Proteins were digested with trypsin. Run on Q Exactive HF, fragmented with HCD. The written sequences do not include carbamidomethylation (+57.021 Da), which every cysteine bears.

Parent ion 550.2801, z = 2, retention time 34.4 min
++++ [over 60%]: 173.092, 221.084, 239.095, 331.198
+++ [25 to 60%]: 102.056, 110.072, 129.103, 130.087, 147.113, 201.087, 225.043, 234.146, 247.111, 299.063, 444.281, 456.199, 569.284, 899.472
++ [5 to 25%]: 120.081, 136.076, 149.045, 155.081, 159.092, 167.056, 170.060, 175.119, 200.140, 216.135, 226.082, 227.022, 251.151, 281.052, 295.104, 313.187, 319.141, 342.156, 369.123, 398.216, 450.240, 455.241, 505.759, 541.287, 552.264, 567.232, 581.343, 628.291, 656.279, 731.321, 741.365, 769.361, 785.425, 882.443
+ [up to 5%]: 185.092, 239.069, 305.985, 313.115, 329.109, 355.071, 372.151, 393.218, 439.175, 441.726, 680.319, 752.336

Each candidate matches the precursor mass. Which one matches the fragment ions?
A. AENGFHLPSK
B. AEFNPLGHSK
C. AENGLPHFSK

Result: A, AENGFHLPSK.

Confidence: very strong
Ions assigned: 147.11 -> y1 | 234.15 -> y2 | 331.20 -> y3 | 444.28 -> y4 | 581.34 -> y5 | 785.43 -> y7 | 393.22 -> y7 2+ | 899.47 -> y8 | 450.24 -> y8 2+ | 201.09 -> b2 | 372.15 -> b4 | 656.28 -> b6 | 769.36 -> b7 | 129.10 -> y1-H2O | 130.09 -> y1-NH3 | 216.14 -> y2-H2O | 313.19 -> y3-H2O | 882.44 -> y8-NH3 | 441.73 -> y8-NH3 2+ | 505.76 -> y9-H2O 2+ | 752.34 -> b7-NH3 | 173.09 -> a2 | 741.37 -> a7 | 185.09 -> internal-PS | 251.15 -> internal-HL | 319.14 -> internal-NGF | 342.16 -> internal-GFH | 398.22 -> internal-FHL | 455.24 -> internal-GFHL | 456.20 -> internal-NGFH | 102.06 -> E immonium | 110.07 -> H immonium | 120.08 -> F immonium